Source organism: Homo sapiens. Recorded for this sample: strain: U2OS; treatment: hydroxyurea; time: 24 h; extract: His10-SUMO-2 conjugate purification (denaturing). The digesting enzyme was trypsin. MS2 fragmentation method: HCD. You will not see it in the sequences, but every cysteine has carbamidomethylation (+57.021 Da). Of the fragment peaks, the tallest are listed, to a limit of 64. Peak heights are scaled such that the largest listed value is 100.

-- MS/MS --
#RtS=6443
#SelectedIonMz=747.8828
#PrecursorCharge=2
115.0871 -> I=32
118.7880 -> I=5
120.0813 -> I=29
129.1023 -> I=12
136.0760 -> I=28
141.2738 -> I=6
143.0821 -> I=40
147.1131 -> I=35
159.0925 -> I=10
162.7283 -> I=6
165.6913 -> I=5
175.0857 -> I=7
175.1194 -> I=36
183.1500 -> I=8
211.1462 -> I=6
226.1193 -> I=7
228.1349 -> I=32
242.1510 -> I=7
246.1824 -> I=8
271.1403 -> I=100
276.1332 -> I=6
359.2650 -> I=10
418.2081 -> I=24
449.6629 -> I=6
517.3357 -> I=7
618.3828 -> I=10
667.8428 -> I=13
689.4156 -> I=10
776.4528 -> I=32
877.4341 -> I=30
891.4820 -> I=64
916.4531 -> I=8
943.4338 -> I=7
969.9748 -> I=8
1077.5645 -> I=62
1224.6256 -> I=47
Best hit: [Carbamyl]-VQFWDSATGTLVK
Match confidence: 99%
Mods: carbamylation on the N-terminus | Formula: C68H103N17O21 | Mass error: -0.3 ppm | Intensity explained: 72% | Cleavages seen: 11 of 12 | From protein: U3 small nucleolar RNA-associated protein 4 homolog (UTP4, Q969X6) | Protein's organism: Homo sapiens
Assigned peaks:
- a1, 115.0871
- F immonium, 120.0813
- y1-H2O, 129.1023
- b1, 143.0821
- y1, 147.1131
- W immonium, 159.0925
- y2, 246.1824
- b2, 271.1403
- int(QF), 276.1332
- y3, 359.2650
- b3, 418.2081
- y5, 517.3357
- y6, 618.3828
- y12-H2O++, 667.8428
- y7, 689.4156
- y8, 776.4528
- y9, 891.4820
- y10, 1077.5645
- y11, 1224.6256